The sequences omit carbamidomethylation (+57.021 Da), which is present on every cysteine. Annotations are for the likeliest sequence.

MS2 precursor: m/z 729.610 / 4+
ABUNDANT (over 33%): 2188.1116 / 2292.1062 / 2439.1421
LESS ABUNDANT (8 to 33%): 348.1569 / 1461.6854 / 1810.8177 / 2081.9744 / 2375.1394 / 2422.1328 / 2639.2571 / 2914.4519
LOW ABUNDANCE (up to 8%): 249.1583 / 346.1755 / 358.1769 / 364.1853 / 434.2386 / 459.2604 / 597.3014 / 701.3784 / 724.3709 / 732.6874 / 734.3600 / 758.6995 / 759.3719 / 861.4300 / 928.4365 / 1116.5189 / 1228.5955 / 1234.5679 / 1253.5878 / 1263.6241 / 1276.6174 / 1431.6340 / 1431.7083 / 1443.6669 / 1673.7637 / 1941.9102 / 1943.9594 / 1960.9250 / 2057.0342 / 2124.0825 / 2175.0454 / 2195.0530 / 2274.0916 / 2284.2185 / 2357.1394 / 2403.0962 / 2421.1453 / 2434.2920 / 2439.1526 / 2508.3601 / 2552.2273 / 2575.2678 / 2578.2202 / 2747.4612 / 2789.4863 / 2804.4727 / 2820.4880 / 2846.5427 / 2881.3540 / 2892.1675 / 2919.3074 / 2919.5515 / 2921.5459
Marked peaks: {"a2": 249.1583, "b3-H2O": 346.1755, "internal SIM[Oxidation]": 348.1569, "internal IM[Oxidation]P": 358.1769, "b3": 364.1853, "y3": 434.2386, "b4-H2O": 459.2604, "y4": 597.3014, "y5": 734.3600, "y7": 928.4365, "y9": 1116.5189, "y10": 1253.5878, "y21++": 1276.6174, "y13": 1673.7637, "y14": 1810.8177, "y17": 2081.9744, "y18": 2195.0530, "y19-H2O": 2274.0916, "y19": 2292.1062, "y20-CH4SO": 2375.1394, "y20-H2O": 2421.1453, "y20-NH3": 2422.1328, "y20": 2439.1526, "y21": 2552.2273, "y22-CH4SO": 2575.2678, "y22": 2639.2571}
Best match: YLSIM[Oxidation]PLGTIHCIFHSTGHHYTWK
How sure: 99%
PTMs: oxidation on M5
Share of listed intensity explained: 51%
Bonds covered: 14 of 23
Protein match: Oxysterol-binding protein 1 (Osbp, Q3B7Z2)
Residues: 551-574
Organism: Mus musculus
Measured neutral mass: 2914.411 Da
Residues the ladder does not order: Y1-L2, G8-I10, C12-F14, S16-T17, G18-H19, T22-K24

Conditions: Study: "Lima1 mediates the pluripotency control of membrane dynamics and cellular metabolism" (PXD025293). The sample under study is from Mus musculus. Protease for the digest: trypsin. Recorded on timsTOF Pro. Processing: isotope clusters collapsed and converted to charge 1; other peaks left as measured.